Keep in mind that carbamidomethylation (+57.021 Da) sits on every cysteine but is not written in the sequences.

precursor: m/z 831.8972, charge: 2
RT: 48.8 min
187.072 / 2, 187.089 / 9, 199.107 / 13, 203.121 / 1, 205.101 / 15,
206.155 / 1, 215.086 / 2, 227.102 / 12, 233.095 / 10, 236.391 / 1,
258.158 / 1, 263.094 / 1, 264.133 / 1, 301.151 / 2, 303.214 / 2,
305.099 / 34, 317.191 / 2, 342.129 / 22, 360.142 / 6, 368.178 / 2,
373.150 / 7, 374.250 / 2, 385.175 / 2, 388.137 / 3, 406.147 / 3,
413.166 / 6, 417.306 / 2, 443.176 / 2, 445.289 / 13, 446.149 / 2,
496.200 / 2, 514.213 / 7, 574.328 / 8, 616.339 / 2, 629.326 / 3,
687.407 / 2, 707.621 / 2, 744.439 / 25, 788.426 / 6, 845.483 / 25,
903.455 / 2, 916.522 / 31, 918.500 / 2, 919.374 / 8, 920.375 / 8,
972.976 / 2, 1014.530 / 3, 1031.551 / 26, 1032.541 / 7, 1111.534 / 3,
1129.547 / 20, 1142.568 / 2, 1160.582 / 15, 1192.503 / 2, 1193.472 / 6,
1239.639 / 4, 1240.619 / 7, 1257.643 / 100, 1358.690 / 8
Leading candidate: [+42.0106]-MMTPEDATGLEAARK (high, 99%)
Chemical formula: C68H115N19O25S2 | Monoisotopic mass: 1661.7753 Da | Precursor mass error: +2.7 ppm | Intensity explained: 78% | Bonds covered: 12 of 14 | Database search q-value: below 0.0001 | Order not fixed by the main ion series: M1-M2, R14-K15
Interpreted peaks:
y(2): 303.214
y(3): 374.250
y(4): 445.289
y(5): 574.328
y(6): 687.407
y(7): 744.439
y(8): 845.483
y(9): 916.522
y(10): 1031.551
y(11): 1160.582
y(12): 1257.643
y(12)^2: 629.326
y(13): 1358.690
b(2): 305.099
b(3): 406.147
y(10)-17: 1014.530
y(11)-18: 1142.568
y(12)-18: 1239.639
y(12)-17: 1240.619
b(3)-18: 388.137
int(DA): 187.072
int(TP): 199.107
int(MT-28): 205.101
int(MT-18): 215.086
int(PE): 227.102
int(MT): 233.095
int(PED): 342.129
int(PEDA): 413.166
int(TPED): 443.176
int(PEDAT): 514.213

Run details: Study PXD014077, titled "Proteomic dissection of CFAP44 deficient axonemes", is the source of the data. Sampled organism(s): Leishmania mexicana MHOM/GT/2001/U1103. Sample conditions: strain: MHOM/GT/2001/U1103 Cas9 T7; material: flagellar skeletons (axonemes) of promastigotes; genotype: parental (Cas9 T7); extract: detergent- and salt-insoluble flagellar skeleton fraction. Digestion: trypsin. MS/MS on Q Exactive, fragmentation by HCD.